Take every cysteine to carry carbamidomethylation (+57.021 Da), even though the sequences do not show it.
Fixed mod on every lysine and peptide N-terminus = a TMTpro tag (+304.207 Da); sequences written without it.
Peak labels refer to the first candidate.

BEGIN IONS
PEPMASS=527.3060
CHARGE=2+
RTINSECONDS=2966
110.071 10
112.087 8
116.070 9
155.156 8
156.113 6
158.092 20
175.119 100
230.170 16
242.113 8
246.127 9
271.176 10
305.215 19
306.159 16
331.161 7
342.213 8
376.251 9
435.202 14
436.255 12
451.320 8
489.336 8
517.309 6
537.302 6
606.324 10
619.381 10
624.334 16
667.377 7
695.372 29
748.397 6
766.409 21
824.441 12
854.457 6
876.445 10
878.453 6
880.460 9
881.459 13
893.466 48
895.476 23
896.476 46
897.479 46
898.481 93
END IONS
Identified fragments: 175.119 -> y1, 517.309 -> y5, 436.255 -> b1, 537.302 -> b2, 624.334 -> b3, 695.372 -> b4, 766.409 -> b5, 158.092 -> y1-NH3, 271.176 -> y2-NH3, 342.213 -> y3-NH3, 606.324 -> b3-H2O, 748.397 -> b5-H2O, 667.377 -> a4, 331.161 -> int TSAA, 112.087 -> R-NH3 immonium, 305.215 -> cleaved tag
Ranking:
1) MTSAALR - firm
Molecular formula: C38[13C]7H81N11[15N]2O13S; Mass error: +0.1 ppm; Matched intensity: 39%; Bond coverage: 6 of 6; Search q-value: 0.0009; Protein: Aflatoxin B1 aldehyde reductase member 2 (Akr7a2, Q8CG76); Location: 299-305; Observed mass: 1052.597 Da; Order not shown by the fragments: none

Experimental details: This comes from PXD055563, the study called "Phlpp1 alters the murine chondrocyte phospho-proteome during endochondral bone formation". The sample under study is from Mus musculus. Digestion enzyme: trypsin. The instrument used was Orbitrap Fusion Lumos.